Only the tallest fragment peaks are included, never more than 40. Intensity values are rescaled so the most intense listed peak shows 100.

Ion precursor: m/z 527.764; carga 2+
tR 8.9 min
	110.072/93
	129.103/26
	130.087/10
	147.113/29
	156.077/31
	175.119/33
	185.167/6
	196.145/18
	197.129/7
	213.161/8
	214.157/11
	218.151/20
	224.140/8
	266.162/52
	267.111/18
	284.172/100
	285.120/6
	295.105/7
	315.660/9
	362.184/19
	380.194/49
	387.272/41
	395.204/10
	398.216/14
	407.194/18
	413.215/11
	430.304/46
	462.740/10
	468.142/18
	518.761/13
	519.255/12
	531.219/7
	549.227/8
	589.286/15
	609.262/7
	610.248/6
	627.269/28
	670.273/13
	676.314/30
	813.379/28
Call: QIHSHNYR (confidence 98%)
Formula: C45H67N17O13
Bonds covered: 4 of 7
Residues the ladder does not order: Q1-I2, H5-Y7
Peak labels: 110.07 [imm H], 175.12 [y1], 214.16 [a2], 224.14 [b2-H2O], 362.18 [b3-NH3], 407.19 [y6++], 518.76 [p-H2O++], 519.26 [p-NH3++], 589.29 [y4], 676.31 [y5], 813.38 [y6]

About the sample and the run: Protease used: trypsin. Fragmentation used: HCD.